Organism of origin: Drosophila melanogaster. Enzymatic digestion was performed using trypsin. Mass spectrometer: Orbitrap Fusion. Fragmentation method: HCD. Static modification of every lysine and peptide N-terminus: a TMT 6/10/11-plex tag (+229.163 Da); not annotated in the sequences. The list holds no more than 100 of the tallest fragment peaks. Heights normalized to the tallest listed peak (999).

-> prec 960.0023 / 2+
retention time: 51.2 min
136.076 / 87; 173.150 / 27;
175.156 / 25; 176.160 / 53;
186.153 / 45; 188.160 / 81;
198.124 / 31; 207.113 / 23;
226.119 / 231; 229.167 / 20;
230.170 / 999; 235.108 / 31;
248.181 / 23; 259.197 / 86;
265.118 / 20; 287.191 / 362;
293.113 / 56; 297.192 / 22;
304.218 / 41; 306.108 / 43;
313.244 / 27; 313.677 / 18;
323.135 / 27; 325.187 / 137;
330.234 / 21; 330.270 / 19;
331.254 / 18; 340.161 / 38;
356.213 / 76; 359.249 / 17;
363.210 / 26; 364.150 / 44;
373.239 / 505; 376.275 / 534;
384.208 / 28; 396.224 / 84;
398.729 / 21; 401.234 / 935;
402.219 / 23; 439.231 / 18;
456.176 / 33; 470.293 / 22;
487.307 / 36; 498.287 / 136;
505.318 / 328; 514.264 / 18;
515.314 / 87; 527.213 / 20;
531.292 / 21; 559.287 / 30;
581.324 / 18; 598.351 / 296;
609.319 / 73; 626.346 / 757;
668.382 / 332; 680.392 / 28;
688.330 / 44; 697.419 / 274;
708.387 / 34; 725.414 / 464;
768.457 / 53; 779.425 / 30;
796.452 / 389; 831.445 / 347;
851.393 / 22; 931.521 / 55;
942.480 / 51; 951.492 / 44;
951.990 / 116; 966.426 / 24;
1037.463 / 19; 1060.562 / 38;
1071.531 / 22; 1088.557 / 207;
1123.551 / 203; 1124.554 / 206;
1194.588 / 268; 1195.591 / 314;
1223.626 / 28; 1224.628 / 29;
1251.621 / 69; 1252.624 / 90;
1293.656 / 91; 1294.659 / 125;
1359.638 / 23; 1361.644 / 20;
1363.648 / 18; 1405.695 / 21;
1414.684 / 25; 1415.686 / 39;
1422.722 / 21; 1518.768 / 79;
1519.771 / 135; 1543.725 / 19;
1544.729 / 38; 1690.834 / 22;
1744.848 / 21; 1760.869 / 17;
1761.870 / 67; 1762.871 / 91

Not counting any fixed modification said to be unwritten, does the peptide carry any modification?
The answer is no.

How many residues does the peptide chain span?
The peptide has 12 residues.

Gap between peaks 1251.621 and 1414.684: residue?
The step is 163.063; tyrosine (Y) has residue mass 163.063 and matches it.

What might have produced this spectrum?
* GNPQVAYEYYEK | near certain

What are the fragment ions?
136.076 immonium Y; 198.124 internal PQ-CO; 207.113 internal AY-CO; 226.119 internal PQ; 230.170 intact tag; 235.108 internal AY; 259.197 a1; 265.118 internal YE-CO; 287.191 b1; 293.113 internal YE; 325.187 internal PQV; 340.161 internal NPQ; 359.249 y1-NH3; 364.150 internal AYE; 373.239 a2; 376.275 y1; 384.208 b2-NH3; 396.224 internal PQVA; 401.234 b2; 439.231 internal NPQV; 456.176 internal YEY; 470.293 a3; 487.307 y2-H2O; 498.287 b3; 505.318 y2; 527.213 internal AYEY; 559.287 internal PQVAY; 598.351 a4; 609.319 b4-NH3; 626.346 b4; 668.382 y3; 688.330 internal PQVAYE; 697.419 a5; 708.387 b5-NH3; 725.414 b5; 768.457 a6; 779.425 b6-NH3; 796.452 b6; 831.445 y4; 942.480 b7-NH3; 951.492 prec-NH3²⁺; 1060.562 a8; 1071.531 b8-NH3; 1088.557 b8; 1123.551 y6; 1124.554 y6+i; 1194.588 y7; 1195.591 y7+i; 1223.626 a9; 1224.628 a9+i; 1251.621 b9; 1252.624 b9+i; 1293.656 y8; 1294.659 y8+i; 1414.684 b10; 1415.686 b10+i; 1518.768 y10; 1519.771 y10+i; 1543.725 b11